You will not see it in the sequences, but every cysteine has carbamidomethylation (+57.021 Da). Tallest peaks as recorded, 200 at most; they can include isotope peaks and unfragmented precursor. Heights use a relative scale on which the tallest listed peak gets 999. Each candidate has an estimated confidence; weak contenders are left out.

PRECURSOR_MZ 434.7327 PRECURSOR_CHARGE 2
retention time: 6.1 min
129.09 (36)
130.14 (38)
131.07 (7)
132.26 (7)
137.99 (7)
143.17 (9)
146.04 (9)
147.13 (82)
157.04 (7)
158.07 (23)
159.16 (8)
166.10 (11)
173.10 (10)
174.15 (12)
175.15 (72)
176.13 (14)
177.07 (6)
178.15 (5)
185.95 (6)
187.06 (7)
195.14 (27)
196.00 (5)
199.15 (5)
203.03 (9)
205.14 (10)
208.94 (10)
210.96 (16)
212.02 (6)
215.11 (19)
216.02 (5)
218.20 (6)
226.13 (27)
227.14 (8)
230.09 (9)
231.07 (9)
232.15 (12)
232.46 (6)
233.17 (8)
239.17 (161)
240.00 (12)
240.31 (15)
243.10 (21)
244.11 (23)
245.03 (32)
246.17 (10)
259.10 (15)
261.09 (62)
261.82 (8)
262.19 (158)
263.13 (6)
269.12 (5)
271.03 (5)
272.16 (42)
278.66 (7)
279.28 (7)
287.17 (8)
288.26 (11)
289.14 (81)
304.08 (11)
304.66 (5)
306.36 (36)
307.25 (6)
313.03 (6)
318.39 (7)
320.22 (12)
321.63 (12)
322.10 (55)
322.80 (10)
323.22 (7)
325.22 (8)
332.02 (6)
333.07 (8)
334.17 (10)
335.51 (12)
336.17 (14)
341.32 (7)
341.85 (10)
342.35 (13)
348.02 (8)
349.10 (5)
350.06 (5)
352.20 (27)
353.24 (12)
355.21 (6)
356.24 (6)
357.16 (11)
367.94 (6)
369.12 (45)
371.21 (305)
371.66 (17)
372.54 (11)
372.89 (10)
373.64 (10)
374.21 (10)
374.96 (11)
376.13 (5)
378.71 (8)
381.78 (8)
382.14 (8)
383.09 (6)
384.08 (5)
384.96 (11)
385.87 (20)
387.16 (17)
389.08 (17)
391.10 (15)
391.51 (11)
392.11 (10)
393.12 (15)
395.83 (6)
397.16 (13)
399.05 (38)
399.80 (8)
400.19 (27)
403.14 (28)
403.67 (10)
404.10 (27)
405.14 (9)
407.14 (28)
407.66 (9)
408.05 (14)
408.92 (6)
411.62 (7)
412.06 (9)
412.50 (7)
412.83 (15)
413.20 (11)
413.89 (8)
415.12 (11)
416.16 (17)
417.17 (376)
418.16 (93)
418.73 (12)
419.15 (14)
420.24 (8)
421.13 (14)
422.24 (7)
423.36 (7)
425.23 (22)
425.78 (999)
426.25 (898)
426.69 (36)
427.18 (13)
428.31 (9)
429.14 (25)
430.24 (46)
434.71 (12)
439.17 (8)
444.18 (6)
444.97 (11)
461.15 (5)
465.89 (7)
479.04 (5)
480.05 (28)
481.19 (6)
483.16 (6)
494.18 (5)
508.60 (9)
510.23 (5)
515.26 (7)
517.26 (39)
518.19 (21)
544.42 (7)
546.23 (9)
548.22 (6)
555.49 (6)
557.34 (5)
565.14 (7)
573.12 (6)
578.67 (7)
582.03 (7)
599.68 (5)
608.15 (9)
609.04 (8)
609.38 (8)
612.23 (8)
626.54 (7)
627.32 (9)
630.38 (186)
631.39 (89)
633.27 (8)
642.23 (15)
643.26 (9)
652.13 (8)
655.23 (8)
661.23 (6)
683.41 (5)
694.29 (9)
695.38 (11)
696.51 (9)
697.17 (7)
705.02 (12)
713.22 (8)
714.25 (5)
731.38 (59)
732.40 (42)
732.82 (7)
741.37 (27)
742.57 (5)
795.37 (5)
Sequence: HTLSPASR
Conf.: very strong, 99%
Modified residues: none
Bonds covered: 6 of 7
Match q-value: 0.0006
From protein: Uncharacterized protein (AB1Y20_020721, A0AB34JY77)
Organism: Prymnesium parvum
Neutral mass: 867.451 Da
Residues the ladder does not order: P5-A6
Fragment assignments:
| m/z | ion |
|---|---|
| 158.07 | y1-NH3 |
| 175.15 | y1 |
| 239.17 | b2 |
| 244.11 | y2-H2O |
| 262.19 | y2 |
| 352.20 | b3 |
| 425.78 | precursor-H2O 2+ |
| 430.24 | y4 |
| 517.26 | y5 |
| 630.38 | y6 |
| 631.39 | y6 isotope |
| 731.38 | y7 |

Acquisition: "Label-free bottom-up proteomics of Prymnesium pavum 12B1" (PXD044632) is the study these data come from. Taxon: Prymnesium parvum. Sample conditions: strain: 12B1; material: lyophilized cell pellet; extract: tryptic peptides (urea/SDS lysate). Cleaved with trypsin. Acquisition: CID on Orbitrap Fusion. Fragments were measured at unit resolution, so match them within 0.5 m/z.